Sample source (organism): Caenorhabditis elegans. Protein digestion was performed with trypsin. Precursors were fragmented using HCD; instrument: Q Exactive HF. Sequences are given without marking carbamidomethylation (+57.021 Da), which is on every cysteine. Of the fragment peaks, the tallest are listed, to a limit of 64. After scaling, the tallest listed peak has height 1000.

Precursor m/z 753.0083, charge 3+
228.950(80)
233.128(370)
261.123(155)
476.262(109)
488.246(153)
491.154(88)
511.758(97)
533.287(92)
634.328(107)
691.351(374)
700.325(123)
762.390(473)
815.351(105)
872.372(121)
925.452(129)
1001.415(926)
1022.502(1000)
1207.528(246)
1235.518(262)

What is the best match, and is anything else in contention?
RTETPDDGEYAPYAGTGPGFR (confidence 99%)

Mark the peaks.
233.13: internal-PY-CO; 261.12: internal-PY; 476.26: y4; 488.25: b4; 511.76: y10++; 533.29: y5; 634.33: y6; 691.35: y7; 700.33: b6; 762.39: y8; 815.35: b7; 872.37: b8; 925.45: y9; 1001.42: b9; 1022.50: y10; 1207.53: a11; 1235.52: b11

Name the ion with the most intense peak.
m/z: 1022.502 | Ion: y10 | Description: the last 10 residues (PYAGTGPGFR), charge 1+